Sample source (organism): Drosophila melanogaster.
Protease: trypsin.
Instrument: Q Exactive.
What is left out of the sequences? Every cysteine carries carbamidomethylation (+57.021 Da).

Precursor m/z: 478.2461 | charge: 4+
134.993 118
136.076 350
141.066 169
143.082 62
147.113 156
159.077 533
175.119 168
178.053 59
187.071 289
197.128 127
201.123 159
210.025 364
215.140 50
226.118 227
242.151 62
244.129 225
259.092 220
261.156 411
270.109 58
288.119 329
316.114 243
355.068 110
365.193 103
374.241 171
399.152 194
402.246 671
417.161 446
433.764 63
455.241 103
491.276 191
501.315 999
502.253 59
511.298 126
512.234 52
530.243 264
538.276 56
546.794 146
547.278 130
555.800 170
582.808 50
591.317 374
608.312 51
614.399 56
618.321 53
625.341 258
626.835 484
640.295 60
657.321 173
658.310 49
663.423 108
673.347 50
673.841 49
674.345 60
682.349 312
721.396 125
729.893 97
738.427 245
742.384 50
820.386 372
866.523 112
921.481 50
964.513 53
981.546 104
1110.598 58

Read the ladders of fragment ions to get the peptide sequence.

Precursor m/z = 478.2461, charge = 4+, neutral mass = 1908.955 Da.

We read the y series from the C-terminus, starting from water plus a proton (19.018):
y1 147.113: +128.095 = K
y2 261.156: +114.043 = N
y3 374.241: +113.085 = L/I
y4 511.298: +137.057 = H
y5 625.341: +114.043 = N
y6 738.427: +113.086 = L/I
y7 866.523: +128.096 = K
y8 981.546: +115.023 = D
y9 1110.598: +129.052 = E
Subtracting the last y ion from MH+: 799.36 = a gap, not read here

b ions, from the N-terminus, starting at a proton (1.007):
b2 159.077: +158.070 = a mass that would fit A + S, or G + T
b3 288.119: +129.042 = E
b4 417.161: +129.042 = E
b5 530.243: +113.082 = L/I
b6 658.310: +128.067 = Q

Given the precursor mass, the b ion at 658.310 and the y ion at 1110.598 break bonds that are 142.06 apart: a gap consistent with A + A

These singly charged ions give only part of the sequence: (158.070 Da)EELQ(142.06 Da)EDKLNHLNK. Read L as L or I.

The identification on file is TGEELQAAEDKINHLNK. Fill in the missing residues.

158.070: TG, 158.069 by calculation
142.06: AA, 142.074 by calculation
Total: 1908.954 Da calculated, 1908.955 Da from the precursor.

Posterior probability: 99%
Annotated peaks:
* 141.07 = b2-H2O
* 143.08 = int. AA
* 147.11 = y1
* 159.08 = b2
* 187.07 = int. GE
* 242.15 = int. LQ
* 244.13 = y2-NH3
* 259.09 = int. EE
* 261.16 = y2
* 270.11 = b3-H2O
* 288.12 = b3
* 316.11 = int. GEE
* 365.19 = int. INH
* 374.24 = y3
* 399.15 = b4-H2O
* 417.16 = b4
* 433.76 = y7^2+
* 491.28 = y8^2+
* 502.25 = a5
* 511.30 = y4
* 512.23 = b5-H2O
* 530.24 = b5
* 546.79 = y9-H2O^2+
* 555.80 = y9^2+
* 582.81 = y10-NH3^2+
* 591.32 = y10^2+
* 608.31 = y5-NH3
* 618.32 = y11-NH3^2+
* 625.34 = y5
* 626.84 = y11^2+
* 640.30 = b6-H2O
* 658.31 = b6
* 682.35 = y12-NH3^2+
* 721.40 = y6-NH3
* 738.43 = y6
* 866.52 = y7
* 964.51 = y8-NH3
* 981.55 = y8
* 1110.60 = y9